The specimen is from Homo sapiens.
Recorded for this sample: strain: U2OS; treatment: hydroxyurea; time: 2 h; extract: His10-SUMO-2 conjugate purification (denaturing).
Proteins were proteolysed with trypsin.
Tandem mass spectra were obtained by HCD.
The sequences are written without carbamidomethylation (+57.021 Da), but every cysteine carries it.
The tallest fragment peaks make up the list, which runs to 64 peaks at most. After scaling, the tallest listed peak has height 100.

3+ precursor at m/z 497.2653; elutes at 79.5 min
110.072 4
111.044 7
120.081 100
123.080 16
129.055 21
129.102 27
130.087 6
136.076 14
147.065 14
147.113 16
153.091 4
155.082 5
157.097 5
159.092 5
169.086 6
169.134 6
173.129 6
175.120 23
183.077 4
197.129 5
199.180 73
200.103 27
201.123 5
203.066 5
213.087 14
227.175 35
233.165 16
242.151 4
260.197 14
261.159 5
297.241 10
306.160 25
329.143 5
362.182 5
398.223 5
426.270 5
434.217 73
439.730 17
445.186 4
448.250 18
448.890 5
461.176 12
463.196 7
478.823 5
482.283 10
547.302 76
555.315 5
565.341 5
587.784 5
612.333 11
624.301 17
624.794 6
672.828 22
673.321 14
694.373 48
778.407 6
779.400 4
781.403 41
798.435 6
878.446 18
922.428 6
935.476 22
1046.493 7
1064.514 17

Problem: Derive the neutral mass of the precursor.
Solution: From (m/z − 1.00728) × 3 we get 1488.774 Da.

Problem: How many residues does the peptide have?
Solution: 13 residues.

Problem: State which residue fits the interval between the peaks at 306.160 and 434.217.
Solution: Observed difference: 128.057. Matching residue: glutamine (Q). Residue mass: 128.059.

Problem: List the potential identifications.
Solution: LIAQEGPSFLQMR
Est. probability: 0.99

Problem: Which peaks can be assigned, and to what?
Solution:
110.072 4 ?
111.044 7 ?
120.081 100 immonium F
123.080 16 ?
129.055 21 ?
129.102 27 ?
130.087 6 ?
136.076 14 ?
147.065 14 ?
147.113 16 ?
153.091 4 ?
155.082 5 int(GP)
157.097 5 ?
159.092 5 ?
169.086 6 ?
169.134 6 ?
173.129 6 ?
175.120 23 y1
183.077 4 ?
197.129 5 ?
199.180 73 a2
200.103 27 int(AQ)
201.123 5 ?
203.066 5 ?
213.087 14 ?
227.175 35 b2
233.165 16 int(FL-28)
242.151 4 int(LQ)
260.197 14 ?
261.159 5 int(FL)
297.241 10 ?
306.160 25 y2
329.143 5 int(AQE)
362.182 5 ?
398.223 5 ?
426.270 5 b4
434.217 73 y3
439.730 17 y7^2
445.186 4 ?
448.250 18 ?
448.890 5 ?
461.176 12 ?
463.196 7 ?
478.823 5 ?
482.283 10 ?
547.302 76 y4
555.315 5 b5
565.341 5 ?
587.784 5 y10-18^2
612.333 11 b6
624.301 17 ?
624.794 6 ?
672.828 22 ?
673.321 14 ?
694.373 48 y5
778.407 6 b8-18
779.400 4 b8-17
781.403 41 y6
798.435 6 ?
878.446 18 y7
922.428 6 ?
935.476 22 y8
1046.493 7 ?
1064.514 17 y9

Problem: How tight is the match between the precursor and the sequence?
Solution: Calculated m/z: 497.2659; error: -1.2 ppm.